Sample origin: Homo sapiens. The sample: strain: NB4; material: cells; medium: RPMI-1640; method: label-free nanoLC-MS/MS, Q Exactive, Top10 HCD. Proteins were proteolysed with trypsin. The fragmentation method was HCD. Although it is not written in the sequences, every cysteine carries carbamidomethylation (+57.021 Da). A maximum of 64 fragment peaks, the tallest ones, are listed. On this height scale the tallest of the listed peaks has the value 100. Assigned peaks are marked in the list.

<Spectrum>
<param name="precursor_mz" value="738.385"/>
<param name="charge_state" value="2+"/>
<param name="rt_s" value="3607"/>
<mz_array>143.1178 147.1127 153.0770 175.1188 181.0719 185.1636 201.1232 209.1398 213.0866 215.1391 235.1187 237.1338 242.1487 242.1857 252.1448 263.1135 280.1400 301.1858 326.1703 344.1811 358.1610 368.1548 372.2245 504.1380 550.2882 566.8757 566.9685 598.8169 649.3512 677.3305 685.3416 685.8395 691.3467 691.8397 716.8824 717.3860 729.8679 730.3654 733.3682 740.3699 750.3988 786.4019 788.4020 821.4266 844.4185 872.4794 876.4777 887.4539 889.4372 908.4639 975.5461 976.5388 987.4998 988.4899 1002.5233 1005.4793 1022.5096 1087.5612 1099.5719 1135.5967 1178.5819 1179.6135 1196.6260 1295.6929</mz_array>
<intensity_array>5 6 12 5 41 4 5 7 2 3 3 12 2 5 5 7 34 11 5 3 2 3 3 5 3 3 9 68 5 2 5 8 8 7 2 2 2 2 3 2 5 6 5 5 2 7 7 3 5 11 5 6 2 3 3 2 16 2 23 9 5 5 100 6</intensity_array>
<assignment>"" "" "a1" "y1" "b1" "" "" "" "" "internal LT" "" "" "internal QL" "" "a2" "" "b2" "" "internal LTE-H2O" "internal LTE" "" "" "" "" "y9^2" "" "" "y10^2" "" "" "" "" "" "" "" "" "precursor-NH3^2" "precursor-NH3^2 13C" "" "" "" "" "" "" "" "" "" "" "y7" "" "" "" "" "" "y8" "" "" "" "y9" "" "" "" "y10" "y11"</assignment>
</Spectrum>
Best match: (+43.01)-HVPPLTEEQLNR
ID confidence: 0.99
Mods: carbamylation on the N-terminus
Monoisotopic mass: 1474.7528 Da
Matched intensity: 57%
From protein: CTD small phosphatase-like protein 2 (CTDSPL2, Q05D32)
Residues: 263-274
Taxon: Homo sapiens
Measured neutral mass: 1474.755 Da
Order not fixed by the main ion series: T6-N11